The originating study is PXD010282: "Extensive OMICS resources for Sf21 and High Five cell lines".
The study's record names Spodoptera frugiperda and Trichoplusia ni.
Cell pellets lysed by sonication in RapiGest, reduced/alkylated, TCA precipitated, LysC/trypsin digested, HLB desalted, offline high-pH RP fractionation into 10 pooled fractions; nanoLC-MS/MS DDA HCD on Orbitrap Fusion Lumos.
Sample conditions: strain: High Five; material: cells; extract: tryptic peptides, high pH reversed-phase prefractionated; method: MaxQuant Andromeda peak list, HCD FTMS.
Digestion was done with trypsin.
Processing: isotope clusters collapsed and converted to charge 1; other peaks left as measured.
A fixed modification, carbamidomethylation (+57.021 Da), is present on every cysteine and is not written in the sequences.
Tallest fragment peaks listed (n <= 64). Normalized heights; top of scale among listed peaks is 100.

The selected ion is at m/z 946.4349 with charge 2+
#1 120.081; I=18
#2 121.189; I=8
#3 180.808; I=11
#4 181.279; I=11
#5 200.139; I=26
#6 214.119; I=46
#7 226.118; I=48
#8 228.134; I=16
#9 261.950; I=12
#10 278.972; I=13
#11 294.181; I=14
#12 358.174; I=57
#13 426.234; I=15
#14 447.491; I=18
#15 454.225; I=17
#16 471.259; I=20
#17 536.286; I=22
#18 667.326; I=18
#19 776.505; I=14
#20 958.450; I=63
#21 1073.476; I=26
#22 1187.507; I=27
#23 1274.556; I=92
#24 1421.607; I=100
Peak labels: y2 294.181 | y4 536.286 | y5 667.326 | y8 958.450 | y9 1073.476 | y11 1274.556 | b4 358.174 | b5 471.259 | b3-H2O 226.118 | internal NI-CO 200.139 | internal VN 214.119 | internal NI 228.134 | imm. F 120.081
Shortlist:
* GSVNIFSNDGSFMNQFK, 0.99
PTMs: none
Formula: C83H122N22O27S
Explained intensity: 65%
Neutral mass: 1890.855 Da
Order not fixed by the main ion series: G1-N4, S7-N8, G10-F12, N14-Q15, F16-K17